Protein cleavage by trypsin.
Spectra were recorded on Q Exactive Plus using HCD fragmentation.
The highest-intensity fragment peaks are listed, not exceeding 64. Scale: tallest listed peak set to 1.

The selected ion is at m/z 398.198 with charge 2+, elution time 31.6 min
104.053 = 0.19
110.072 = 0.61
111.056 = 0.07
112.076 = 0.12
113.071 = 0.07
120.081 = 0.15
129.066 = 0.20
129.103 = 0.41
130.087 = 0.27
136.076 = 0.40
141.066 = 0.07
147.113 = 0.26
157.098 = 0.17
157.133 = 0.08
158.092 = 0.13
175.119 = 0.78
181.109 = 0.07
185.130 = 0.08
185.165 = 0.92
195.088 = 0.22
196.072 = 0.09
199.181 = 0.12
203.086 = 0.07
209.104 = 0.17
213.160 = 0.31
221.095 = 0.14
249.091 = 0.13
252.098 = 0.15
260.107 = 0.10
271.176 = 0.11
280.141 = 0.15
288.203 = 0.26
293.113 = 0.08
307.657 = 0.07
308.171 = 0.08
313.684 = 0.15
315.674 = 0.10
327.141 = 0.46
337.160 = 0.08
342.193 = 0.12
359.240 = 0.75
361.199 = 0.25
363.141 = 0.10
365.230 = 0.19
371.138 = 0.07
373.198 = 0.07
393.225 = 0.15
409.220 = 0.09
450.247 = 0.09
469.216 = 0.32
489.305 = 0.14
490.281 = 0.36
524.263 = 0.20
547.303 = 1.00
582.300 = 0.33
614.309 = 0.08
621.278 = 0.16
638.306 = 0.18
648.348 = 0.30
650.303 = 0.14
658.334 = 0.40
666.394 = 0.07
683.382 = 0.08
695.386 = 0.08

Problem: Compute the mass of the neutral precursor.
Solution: Subtract 1.00728 from the m/z and multiply the result by 2: 794.381 Da.

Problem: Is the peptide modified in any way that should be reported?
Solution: Modified: yes (oxidation on M1).

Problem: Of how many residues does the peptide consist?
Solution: 7 residues in total.

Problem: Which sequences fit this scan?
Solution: M[Oxidation]TGMALR
Estimated probability: 99%

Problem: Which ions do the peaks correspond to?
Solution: 104.053 immonium M, 158.092 y1-NH3, 175.119 y1, 221.095 a2, 249.091 b2, 260.107 internal-GMA, 271.176 y2-NH3, 288.203 y2, 315.674 y6-H2O^2+, 359.240 y3, 490.281 y4, 547.303 y5, 621.278 b6, 648.348 y6